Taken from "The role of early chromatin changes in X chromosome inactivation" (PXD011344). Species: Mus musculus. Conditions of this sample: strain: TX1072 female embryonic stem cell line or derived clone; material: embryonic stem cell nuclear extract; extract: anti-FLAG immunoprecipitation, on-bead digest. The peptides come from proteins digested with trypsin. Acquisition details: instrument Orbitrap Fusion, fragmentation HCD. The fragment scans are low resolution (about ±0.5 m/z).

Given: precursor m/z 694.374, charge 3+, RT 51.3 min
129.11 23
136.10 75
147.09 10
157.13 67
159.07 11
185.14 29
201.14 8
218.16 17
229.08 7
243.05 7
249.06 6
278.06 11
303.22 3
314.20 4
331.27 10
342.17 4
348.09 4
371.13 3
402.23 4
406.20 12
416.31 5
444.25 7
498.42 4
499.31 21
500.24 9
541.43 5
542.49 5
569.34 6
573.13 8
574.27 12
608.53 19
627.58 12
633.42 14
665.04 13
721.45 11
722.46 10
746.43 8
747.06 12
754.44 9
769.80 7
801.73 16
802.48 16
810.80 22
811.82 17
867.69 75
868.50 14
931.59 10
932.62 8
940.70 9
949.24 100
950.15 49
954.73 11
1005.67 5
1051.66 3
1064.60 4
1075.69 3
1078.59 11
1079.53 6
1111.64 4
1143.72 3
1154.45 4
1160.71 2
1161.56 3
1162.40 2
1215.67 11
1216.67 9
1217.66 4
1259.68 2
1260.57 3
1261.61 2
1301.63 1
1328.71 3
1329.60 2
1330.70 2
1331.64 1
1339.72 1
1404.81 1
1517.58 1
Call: ALYNQYIHFKETEILAK
Estimated probability: 0.98
Elemental formula: C98H149N23O27; Calculated monoisotopic mass: 2080.0993 Da; Bonds covered: 11 of 16; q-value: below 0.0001
Peak labels: 147.09 is y1 | 218.16 is y2 | 331.27 is y3 | 402.23 is y7²⁺ | 931.59 is y8 | 1078.59 is y9 | 1215.67 is y10 | 608.53 is y10²⁺ | 406.20 is y10³⁺ | 1328.71 is y11 | 665.04 is y11²⁺ | 867.69 is y14²⁺ | 949.24 is y15²⁺ | 633.42 is y15³⁺ | 1005.67 is y16²⁺ | 185.14 is b2 | 348.09 is b3 | 129.11 is y1-H2O | 201.14 is y2-NH3 | 314.20 is y3-NH3 | 801.73 is y13-H2O²⁺ | 1260.57 is b10-H2O | 157.13 is a2 | 810.80 is y13²⁺ or b13-H2O²⁺ | 136.10 is immonium Y | 1079.53 is y9 isotope | 1216.67 is y10 isotope | 1329.60 is y11 isotope